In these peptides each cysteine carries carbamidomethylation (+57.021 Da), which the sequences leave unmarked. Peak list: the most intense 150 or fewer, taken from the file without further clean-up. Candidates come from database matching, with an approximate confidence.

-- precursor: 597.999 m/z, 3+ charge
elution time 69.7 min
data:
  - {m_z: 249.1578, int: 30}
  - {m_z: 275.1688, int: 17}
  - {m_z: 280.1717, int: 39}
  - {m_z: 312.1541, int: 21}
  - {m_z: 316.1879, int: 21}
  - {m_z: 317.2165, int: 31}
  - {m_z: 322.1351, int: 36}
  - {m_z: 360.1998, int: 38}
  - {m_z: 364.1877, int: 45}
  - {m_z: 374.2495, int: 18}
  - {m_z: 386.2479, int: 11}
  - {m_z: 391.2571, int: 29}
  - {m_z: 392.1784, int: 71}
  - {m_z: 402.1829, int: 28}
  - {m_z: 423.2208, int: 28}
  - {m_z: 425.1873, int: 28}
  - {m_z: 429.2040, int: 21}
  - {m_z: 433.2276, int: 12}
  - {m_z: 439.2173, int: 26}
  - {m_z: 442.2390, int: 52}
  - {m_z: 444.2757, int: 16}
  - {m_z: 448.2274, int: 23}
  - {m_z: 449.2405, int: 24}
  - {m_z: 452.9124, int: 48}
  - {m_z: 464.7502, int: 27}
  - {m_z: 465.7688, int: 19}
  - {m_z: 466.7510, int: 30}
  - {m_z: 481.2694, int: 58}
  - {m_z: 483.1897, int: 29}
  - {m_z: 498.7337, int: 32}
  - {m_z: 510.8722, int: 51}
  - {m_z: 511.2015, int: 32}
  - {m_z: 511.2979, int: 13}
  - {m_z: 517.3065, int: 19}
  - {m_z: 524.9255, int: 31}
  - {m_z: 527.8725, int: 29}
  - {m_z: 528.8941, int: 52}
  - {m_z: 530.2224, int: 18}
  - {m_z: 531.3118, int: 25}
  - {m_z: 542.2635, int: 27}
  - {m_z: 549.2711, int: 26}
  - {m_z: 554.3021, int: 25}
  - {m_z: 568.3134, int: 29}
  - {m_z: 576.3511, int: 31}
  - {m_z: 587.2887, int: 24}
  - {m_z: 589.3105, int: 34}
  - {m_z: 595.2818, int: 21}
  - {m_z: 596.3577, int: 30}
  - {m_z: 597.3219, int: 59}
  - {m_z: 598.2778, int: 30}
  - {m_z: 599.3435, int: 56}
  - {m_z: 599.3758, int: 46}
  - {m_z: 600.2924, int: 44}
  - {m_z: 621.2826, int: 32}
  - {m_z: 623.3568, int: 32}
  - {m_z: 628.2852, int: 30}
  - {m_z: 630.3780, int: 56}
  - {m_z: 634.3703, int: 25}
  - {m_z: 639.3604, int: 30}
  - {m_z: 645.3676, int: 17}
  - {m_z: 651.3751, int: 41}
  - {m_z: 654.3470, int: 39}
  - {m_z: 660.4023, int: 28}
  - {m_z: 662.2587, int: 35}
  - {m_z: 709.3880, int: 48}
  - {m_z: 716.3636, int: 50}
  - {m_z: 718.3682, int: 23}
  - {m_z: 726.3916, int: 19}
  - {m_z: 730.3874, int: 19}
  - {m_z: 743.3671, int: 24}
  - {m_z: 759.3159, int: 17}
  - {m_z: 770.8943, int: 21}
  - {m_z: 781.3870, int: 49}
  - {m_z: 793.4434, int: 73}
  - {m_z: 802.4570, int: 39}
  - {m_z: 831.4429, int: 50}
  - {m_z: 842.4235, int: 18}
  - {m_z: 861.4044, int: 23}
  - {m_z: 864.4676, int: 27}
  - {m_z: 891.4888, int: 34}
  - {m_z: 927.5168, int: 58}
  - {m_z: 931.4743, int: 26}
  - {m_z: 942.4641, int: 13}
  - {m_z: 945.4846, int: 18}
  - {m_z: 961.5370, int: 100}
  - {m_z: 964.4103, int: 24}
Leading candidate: GASELLFLPAYVDVAVK 0.90
Molecular formula: C85H134N18O24
Calculated mass: 1790.9818 Da
Share of listed intensity explained: 14%
Backbone bonds with an ion: 7 of 16
Peak assignments: y3 = 317.2165, y9^2 = 481.2694, y5 = 531.3118, y6 = 630.3780, b7 = 718.3682, y7 = 793.4434, y8 = 864.4676, y9 = 961.5370

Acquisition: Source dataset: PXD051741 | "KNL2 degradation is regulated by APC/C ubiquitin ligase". This sample is of Arabidopsis thaliana origin. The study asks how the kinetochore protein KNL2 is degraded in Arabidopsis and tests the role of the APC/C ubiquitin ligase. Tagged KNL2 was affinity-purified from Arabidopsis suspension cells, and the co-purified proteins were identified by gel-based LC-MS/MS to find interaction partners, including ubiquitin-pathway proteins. Experimental condition: extract: IgG bead affinity purification, in-gel tryptic digest. Protease used: trypsin. Analysis was carried out on maXis.